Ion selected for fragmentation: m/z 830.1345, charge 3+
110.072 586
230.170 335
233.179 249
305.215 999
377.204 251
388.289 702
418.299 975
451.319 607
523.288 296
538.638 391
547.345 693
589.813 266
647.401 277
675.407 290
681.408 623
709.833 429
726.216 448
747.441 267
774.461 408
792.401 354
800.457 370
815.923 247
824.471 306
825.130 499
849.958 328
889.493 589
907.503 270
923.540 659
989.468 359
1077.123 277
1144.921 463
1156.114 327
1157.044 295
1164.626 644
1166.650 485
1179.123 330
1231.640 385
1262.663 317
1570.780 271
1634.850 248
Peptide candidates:
- (tmtpro)-IEQVDK(tmtpro)EDEITEK(tmtpro) - 0.99
PTMs: a TMTpro tag on the N-terminus, a TMTpro tag on K6 and a TMTpro tag on K13 | Molecular formula: C90[13C]21H185N19[15N]6O37 | Calculated mass: 2487.3890 Da | Precursor mass error: -2.9 ppm | From protein: Nucleolar protein 58 (NOP58, Q9Y2X3) | Protein positions: 445-457 | Taxon: Homo sapiens | Stretches of unproven order: K6-D8, E9-I10, T11-E12
What each peak is: 451.319 y1, 681.408 y3, 923.540 y5, 800.457 y8^2, 907.503 y10^2, 418.299 b1, 547.345 b2, 675.407 b3, 774.461 b4, 889.493 b5, 647.401 a3, 824.471 precursor-NH3^3, 792.401 internal DK(tmtpro)ED, 305.215 whole tag

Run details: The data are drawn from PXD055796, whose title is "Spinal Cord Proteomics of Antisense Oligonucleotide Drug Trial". The sample analysed here came from Homo sapiens. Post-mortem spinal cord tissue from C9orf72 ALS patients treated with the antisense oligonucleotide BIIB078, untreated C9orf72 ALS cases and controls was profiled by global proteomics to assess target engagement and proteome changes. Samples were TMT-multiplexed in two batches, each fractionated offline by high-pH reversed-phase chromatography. The protein sample was treated with trypsin for digestion. MS/MS on Orbitrap Astral, fragmentation by HCD.